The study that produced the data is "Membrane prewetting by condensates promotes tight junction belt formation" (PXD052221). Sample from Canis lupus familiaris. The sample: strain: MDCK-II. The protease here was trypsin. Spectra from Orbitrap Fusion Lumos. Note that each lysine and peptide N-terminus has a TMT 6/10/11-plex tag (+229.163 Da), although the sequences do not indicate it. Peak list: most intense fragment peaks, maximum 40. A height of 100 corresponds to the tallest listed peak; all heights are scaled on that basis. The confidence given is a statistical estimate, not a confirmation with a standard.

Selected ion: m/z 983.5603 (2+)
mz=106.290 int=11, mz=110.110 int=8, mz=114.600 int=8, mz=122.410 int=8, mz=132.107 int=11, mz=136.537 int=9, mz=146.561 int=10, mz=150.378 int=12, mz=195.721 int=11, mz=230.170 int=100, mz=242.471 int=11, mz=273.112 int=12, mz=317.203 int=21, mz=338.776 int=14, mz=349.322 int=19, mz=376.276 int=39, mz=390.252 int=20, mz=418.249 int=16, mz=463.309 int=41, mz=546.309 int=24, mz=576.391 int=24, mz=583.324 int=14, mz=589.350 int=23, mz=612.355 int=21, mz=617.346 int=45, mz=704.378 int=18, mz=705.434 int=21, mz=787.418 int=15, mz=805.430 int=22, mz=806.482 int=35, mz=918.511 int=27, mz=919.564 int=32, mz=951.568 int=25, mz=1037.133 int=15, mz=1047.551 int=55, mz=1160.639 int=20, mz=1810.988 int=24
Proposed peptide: STQASTLELTEISK (99%)
Monoisotopic mass: 1965.1036 Da
Matched intensity: 71%
Bond coverage: 13 of 13
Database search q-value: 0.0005
Order not fixed by the main ion series: none
Annotation:
230.170  tag ion
1047.551  b8
617.346  b4
463.309  y2
376.276  y1
806.482  y5
919.564  y6
918.511  b7
546.309  b3
576.391  y3
589.350  a4
805.430  b6
317.203  b1
705.434  y4
1160.639  b9
390.252  a2
704.378  b5
418.249  b2
787.418  b6-18